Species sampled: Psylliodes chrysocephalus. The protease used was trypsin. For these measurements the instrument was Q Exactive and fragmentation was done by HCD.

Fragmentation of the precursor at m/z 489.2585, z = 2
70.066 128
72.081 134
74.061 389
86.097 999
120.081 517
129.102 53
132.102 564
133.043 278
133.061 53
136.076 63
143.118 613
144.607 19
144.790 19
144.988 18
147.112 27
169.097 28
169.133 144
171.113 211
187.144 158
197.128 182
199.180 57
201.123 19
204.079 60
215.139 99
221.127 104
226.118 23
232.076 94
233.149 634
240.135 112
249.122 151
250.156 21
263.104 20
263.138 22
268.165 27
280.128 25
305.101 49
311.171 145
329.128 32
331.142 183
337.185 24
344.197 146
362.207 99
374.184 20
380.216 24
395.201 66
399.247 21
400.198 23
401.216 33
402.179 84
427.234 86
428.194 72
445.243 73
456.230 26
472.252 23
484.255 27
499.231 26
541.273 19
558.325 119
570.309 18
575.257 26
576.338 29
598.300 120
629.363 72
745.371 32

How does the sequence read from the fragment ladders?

Neutral mass 976.502 Da (precursor m/z 489.2585, 2+).

Stepping through the y ions from the C-terminus, beginning from water plus a proton (19.018):
y1 132.102: +113.084 = L/I
y2 233.149: +101.047 = T
y3 380.216: +147.067 = F
y5 576.338: +196.122 = a gap that fits P + V (order open)
Going from the last y ion to the whole peptide (MH+): 401.17 = residues not identified by this step

b ladder from the N-terminus, baseline proton = 1.007:
b2 171.113: +170.106 = a gap that fits A + V, or G + L/I (order open)
b3 331.142: +160.029 = C(+57.02)
b4 402.179: +71.037 = A
b5 499.231: +97.052 = P
b6 598.300: +99.069 = V
b7 745.371: +147.071 = F
Between the last b ion and the whole peptide (MH+ - H2O): 214.13 = a gap that fits L/I + T (order open)

These steps get as far as <gap 170.106>C(+57.02)APVFTL, leaving the gaps open. L is written for L/I.

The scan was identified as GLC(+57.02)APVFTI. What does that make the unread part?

Gap 170.106 -> GL (170.106)
Total: 976.505 Da calculated, 976.502 Da from the precursor.

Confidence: 0.99
Peaks accounted for:
  70.066 imm P
  72.081 imm V
  74.061 imm T
  86.097 imm L/I
  120.081 imm F
  132.102 y1+
  133.043 imm C(cam)
  143.118 a2+
  169.097 AP internal
  169.133 PV-CO internal
  171.113 b2+
  197.128 PV internal
  204.079 C(+57.02)A-CO internal
  215.139 y2-H2O+
  221.127 FT-CO internal
  232.076 C(+57.02)A internal
  233.149 y2+
  249.122 FT internal
  268.165 APV internal
  329.128 C(+57.02)AP internal
  331.142 b3+
  344.197 PVF internal
  362.207 y3-H2O+
  374.184 a4+
  380.216 y3+
  402.179 b4+
  428.194 C(+57.02)APV internal
  445.243 PVFT internal
  499.231 b5+
  558.325 y5-H2O+
  570.309 a6+
  576.338 y5+
  598.300 b6+
  629.363 y6-H2O+
  745.371 b7+